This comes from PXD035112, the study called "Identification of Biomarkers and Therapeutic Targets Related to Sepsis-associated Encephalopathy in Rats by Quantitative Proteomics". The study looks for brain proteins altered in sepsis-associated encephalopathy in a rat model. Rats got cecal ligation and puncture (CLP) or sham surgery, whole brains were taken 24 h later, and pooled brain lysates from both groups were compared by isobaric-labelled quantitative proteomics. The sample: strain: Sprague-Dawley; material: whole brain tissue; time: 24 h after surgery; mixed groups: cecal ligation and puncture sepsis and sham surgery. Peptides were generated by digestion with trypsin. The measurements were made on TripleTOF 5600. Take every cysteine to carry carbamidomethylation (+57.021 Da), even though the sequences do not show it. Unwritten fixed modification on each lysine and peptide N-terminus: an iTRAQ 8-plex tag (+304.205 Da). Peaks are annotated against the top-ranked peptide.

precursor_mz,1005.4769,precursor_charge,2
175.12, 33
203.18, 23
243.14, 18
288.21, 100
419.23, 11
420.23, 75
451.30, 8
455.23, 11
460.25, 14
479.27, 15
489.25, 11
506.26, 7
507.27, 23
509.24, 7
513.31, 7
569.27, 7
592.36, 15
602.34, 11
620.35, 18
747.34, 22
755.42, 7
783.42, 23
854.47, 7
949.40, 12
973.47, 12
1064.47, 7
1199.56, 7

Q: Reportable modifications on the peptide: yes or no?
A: Yes. Mods: oxidation on M11.

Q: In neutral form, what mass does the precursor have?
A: By the relation M = (m/z − 1.00728) × 2, M is 2008.939 Da.

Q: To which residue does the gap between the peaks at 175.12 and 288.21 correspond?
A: Observed difference: 113.09. Matching residue: leucine or isoleucine (L/I). Residue mass: 113.08.

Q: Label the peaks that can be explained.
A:
y1	175.12
y2	288.21
b1	420.23
b2	507.27
b3	620.35
b4	783.42
b8	1199.56
y6-CH4SO	747.34
y8-CH4SO	949.40
b3-H2O	602.34
a2	479.27
a3	592.36
a4	755.42

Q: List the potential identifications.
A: DSLYVDSDCTM[Oxidation]DIR [99%]

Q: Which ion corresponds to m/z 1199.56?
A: The ion at m/z 1199.56 is b8, corresponding to the first 8 residues (DSLYVDSD), charge 1+.